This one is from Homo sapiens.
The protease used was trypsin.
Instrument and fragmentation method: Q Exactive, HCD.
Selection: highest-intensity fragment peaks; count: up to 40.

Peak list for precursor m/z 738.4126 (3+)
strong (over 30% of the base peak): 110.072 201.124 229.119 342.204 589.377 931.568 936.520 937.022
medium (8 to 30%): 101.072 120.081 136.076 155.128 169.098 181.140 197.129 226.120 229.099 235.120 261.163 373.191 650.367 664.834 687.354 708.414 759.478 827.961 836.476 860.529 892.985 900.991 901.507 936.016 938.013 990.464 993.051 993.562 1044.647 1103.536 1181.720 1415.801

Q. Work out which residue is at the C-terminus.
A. Arginine, written R.

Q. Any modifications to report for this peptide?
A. Yes, list a heavy SILAC label on R20.

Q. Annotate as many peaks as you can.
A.
* 181.140 = y1
* 589.377 = y5
* 759.478 = y7
* 860.529 = y8
* 931.568 = y9
* 1044.647 = y10
* 1181.720 = y11
* 1415.801 = y13
* 708.414 = y13++
* 836.476 = y15++
* 900.991 = y16++
* 936.520 = y17++
* 993.051 = y18++
* 229.119 = b2
* 342.204 = b3
* 261.163 = y2-NH3
* 827.961 = y15-NH3++
* 201.124 = a2
* 197.129 = int(VP)
* 226.120 = int(QP)
* 235.120 = int(PH)
* 101.072 = immonium Q
* 110.072 = immonium H
* 937.022 = y17++ isotope

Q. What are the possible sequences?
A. DLLAEQQPHHLATAVPLTPR[Label:13C(6)] (99%)

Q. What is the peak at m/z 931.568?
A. m/z 931.568 is assigned as y9, that is, the last 9 residues (ATAVPLTPR), charge 1+.

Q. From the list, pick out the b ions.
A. b2 and b3.

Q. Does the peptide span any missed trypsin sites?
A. No missed cleavages.

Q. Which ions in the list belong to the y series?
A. y1, y5, y7, y8, y9, y10, y11, y13, y15, y16, y17 and y18.